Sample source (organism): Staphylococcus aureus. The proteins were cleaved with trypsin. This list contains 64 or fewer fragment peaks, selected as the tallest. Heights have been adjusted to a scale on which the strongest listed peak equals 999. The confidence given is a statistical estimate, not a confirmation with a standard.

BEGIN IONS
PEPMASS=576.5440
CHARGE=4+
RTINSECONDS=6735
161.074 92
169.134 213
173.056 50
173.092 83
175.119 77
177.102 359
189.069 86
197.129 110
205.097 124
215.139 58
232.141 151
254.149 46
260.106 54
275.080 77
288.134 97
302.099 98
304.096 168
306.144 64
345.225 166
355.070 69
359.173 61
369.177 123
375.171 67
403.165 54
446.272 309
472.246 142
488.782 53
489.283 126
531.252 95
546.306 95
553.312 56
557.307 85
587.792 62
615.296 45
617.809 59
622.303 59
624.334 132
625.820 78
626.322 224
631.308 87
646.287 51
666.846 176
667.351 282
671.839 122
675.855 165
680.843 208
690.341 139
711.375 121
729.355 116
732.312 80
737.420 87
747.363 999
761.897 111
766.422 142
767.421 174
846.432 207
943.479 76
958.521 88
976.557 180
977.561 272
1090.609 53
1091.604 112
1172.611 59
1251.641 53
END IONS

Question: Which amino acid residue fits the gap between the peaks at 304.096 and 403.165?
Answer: They sit 99.069 apart, and that matches valine (V) (residue mass 99.068).

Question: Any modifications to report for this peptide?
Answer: No, none.

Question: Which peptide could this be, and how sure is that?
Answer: GMDVKDTGKEISVPVGDETLGR
Probability correct: 99%

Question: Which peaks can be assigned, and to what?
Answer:
175.119 y(1)
232.141 y(2)
345.225 y(3)
446.272 y(4)
690.341 y(6)
747.363 y(7)
846.432 y(8)
943.479 y(9)
472.246 y(9)^2
189.069 b(2)
304.096 b(3)
403.165 b(4)
646.287 b(6)
587.792 b(11)^2
631.308 b(12)^2
680.843 b(13)^2
557.307 y(5)-H2O
622.303 b(12)-H2O^2
671.839 b(13)-H2O^2
161.074 a(2)
375.171 a(4)
169.134 int VP-CO
173.056 int GD
197.129 int VP
215.139 int TL
254.149 int PVG
302.099 int GDE
369.177 int PVGD

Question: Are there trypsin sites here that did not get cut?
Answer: Missed sites: 2, after K5 and K9.

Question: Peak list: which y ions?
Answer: y1, y2, y3, y4, y6, y7, y8 and y9.